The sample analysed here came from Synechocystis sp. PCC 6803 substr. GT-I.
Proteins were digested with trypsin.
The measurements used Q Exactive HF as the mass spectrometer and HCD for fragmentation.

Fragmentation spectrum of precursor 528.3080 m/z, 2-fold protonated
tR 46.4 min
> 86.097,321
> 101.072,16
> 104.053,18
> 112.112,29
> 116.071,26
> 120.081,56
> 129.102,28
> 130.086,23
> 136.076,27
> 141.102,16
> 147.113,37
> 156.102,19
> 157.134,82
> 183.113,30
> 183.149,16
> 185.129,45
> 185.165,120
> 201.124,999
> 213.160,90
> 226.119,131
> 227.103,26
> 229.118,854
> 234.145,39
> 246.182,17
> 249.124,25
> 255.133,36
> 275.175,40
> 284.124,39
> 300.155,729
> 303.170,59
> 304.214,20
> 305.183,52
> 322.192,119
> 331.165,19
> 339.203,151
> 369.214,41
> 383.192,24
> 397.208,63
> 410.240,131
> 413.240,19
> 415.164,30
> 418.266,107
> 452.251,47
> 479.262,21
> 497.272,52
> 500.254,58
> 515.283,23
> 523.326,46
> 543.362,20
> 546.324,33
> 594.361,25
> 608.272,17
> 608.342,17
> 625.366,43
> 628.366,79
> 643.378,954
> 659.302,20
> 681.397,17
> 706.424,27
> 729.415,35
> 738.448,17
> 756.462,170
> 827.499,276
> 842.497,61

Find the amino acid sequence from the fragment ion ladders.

Given a precursor m/z of 528.3080 and a charge of 2+, the neutral mass equals 1054.601 Da.

The y-ion series, read from the C-terminus, with a start of 19.018 (water plus a proton):
y1 147.113: +128.095 = K
y2 234.145: +87.032 = S
y3 305.183: +71.038 = A
y4 418.266: +113.083 = L/I
y5 546.324: +128.058 = Q
y6 643.378: +97.054 = P
y7 756.462: +113.084 = L/I
y8 827.499: +71.037 = A
From the end of the y ladder to the whole peptide (MH+): 228.11 = a gap (could be D + L/I, or E + V, or M + P, in either order)

The b ions, taken from the N-terminus, build up from a proton (1.007):
b2 229.118: +228.111 = a gap (could be D + L/I, or E + V, or M + P, in either order)
b3 300.155: +71.037 = A
b4 413.240: +113.085 = L/I

Partial sequence: <gap 228.111>ALPQLASK. I and L are not distinguished.

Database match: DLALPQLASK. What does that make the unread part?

Gap 228.111 -> DL (228.111)
Its calculated mass is 1054.602 Da, and the precursor gives 1054.601.

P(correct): 99%
Fragment matches:
86.097	imm. L/I
101.072	imm. Q
129.102	y1-H2O
130.086	y1-NH3
147.113	y1
157.134	LA-CO internal
185.129	LA internal
201.124	a2
226.119	PQ internal
229.118	b2
234.145	y2
300.155	b3
305.183	y3
322.192	y6 2+
339.203	LPQ internal
410.240	ALPQ internal
413.240	b4
418.266	y4
497.272	PQLAS internal
546.324	y5
625.366	y6-H2O
643.378	y6
738.448	y7-H2O
756.462	y7
827.499	y8